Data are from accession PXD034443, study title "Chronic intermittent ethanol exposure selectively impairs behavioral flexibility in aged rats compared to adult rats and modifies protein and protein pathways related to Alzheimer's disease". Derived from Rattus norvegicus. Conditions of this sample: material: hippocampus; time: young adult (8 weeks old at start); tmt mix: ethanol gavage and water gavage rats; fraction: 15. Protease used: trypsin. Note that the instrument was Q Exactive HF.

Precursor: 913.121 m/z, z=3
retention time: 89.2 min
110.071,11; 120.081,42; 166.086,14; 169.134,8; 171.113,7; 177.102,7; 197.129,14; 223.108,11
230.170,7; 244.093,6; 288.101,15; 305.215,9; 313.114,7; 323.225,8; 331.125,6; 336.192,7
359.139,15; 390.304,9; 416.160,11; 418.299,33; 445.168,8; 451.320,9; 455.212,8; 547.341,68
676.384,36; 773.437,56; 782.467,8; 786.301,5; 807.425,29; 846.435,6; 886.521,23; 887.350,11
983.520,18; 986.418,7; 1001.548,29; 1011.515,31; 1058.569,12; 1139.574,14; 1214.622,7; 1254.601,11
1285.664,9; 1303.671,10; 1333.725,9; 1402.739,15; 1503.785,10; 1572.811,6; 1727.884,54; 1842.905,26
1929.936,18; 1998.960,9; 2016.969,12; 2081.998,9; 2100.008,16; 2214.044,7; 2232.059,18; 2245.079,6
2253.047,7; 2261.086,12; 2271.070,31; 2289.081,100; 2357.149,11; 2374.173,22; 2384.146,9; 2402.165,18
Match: [+304.2071]-IEPELDGSSAVTSHDSSTNGLIGF
Reliability: 99%
Modifications: a TMTpro tag on the N-terminus; Monoisotopic mass: 2736.3415 Da; Share of listed intensity explained: 69%; Backbone bonds with an ion: 18 of 23; Organism: Rattus norvegicus
Fragment annotation:
* 2289.081 = b20
* 547.341 = b2
* 773.437 = b4
* 1727.884 = b14
* 120.081 = imm(F)
* 418.299 = b1
* 2271.070 = b20-18
* 1001.548 = b6
* 1842.905 = b15
* 886.521 = b5
* 2374.173 = a21
* 2402.165 = b21
* 2232.059 = b19
* 1929.936 = b16
* 2100.008 = b18-18
* 1402.739 = b11
* 166.086 = y1
* 1058.569 = b7
* 2261.086 = a20
* 2016.969 = b17
* 223.108 = y2
* 110.071 = imm(H)
* 1303.671 = b10
* 1503.785 = b12
* 1998.960 = b17-18
* 2384.146 = b21-18
* 1285.664 = b10-18
* 390.304 = a1
* 305.215 = intact tag
* 455.212 = int PELD
* 336.192 = y3
* 1214.622 = b9-18
* 171.113 = int AV
* 2214.044 = b19-18
* 1572.811 = b13-18